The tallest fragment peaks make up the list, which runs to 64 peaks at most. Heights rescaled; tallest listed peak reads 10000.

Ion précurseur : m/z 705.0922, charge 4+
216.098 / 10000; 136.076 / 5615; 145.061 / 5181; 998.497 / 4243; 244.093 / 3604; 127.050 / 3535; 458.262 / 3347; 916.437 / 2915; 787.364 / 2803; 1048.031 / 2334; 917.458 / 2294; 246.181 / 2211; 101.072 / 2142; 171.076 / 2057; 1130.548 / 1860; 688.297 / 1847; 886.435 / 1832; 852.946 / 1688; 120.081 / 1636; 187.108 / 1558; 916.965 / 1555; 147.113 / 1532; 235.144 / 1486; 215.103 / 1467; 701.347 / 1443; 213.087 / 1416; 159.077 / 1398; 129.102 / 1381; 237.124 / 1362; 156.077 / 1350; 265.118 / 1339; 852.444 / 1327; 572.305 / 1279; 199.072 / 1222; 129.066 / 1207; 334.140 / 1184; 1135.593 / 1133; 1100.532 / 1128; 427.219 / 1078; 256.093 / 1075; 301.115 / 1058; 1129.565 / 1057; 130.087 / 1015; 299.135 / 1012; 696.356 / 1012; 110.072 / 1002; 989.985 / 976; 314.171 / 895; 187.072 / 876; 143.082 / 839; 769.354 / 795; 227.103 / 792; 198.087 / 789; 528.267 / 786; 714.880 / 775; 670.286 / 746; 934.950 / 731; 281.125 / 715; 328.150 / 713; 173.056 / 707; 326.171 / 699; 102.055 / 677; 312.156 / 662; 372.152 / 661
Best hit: (+57.02)-DAGASTYVYEFQHRPSFSSVMRPK - tentative; alternatively D(+57.02)AGASTYVYEFQHRPSFSSVMRPK - speculative
The peaks do not settle the modification site.
Protein: Carboxylic ester hydrolase (LOC100050685, A0A9L0SFT5)
Protein positions: 425-448
Protein's organism: Equus caballus
Identified fragments (best match):
216.098 / 10000 = a2; 136.076 / 5615 = imm. Y; 145.061 / 5181 = a1; 998.497 / 4243 = y16^2; 244.093 / 3604 = b2; 127.050 / 3535 = n/a; 458.262 / 3347 = n/a; 916.437 / 2915 = n/a; 787.364 / 2803 = n/a; 1048.031 / 2334 = y17^2; 917.458 / 2294 = n/a; 246.181 / 2211 = n/a; 101.072 / 2142 = imm. Q; 171.076 / 2057 = n/a; 1130.548 / 1860 = n/a; 688.297 / 1847 = n/a; 886.435 / 1832 = n/a; 852.946 / 1688 = y14^2 iso1; 120.081 / 1636 = imm. F; 187.108 / 1558 = SV internal; 916.965 / 1555 = y15^2; 147.113 / 1532 = y1; 235.144 / 1486 = n/a; 215.103 / 1467 = n/a; 701.347 / 1443 = n/a; 213.087 / 1416 = n/a; 159.077 / 1398 = AS internal; 129.102 / 1381 = y1-18; 237.124 / 1362 = TY-28 internal; 156.077 / 1350 = n/a; 265.118 / 1339 = TY internal; 852.444 / 1327 = y14^2; 572.305 / 1279 = n/a; 199.072 / 1222 = n/a; 129.066 / 1207 = AG internal; 334.140 / 1184 = n/a; 1135.593 / 1133 = y10; 1100.532 / 1128 = n/a; 427.219 / 1078 = n/a; 256.093 / 1075 = n/a; 301.115 / 1058 = b3; 1129.565 / 1057 = y18^2; 130.087 / 1015 = y1-17; 299.135 / 1012 = n/a; 696.356 / 1012 = n/a; 110.072 / 1002 = imm. H; 989.985 / 976 = y16-17^2; 314.171 / 895 = n/a; 187.072 / 876 = n/a; 143.082 / 839 = n/a; 769.354 / 795 = n/a; 227.103 / 792 = n/a; 198.087 / 789 = n/a; 528.267 / 786 = n/a; 714.880 / 775 = y12^2; 670.286 / 746 = n/a; 934.950 / 731 = n/a; 281.125 / 715 = n/a; 328.150 / 713 = n/a; 173.056 / 707 = b1; 326.171 / 699 = n/a; 102.055 / 677 = imm. E; 312.156 / 662 = n/a; 372.152 / 661 = b4

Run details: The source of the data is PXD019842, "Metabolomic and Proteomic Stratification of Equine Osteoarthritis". The sample was prepared from Equus caballus. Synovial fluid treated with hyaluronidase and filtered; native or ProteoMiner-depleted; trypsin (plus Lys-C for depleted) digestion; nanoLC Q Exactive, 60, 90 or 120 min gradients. Sample details: material: synovial fluid; extract: native (no depletion). The proteins underwent trypsin digestion. Tandem mass spectra were obtained on Q Exactive.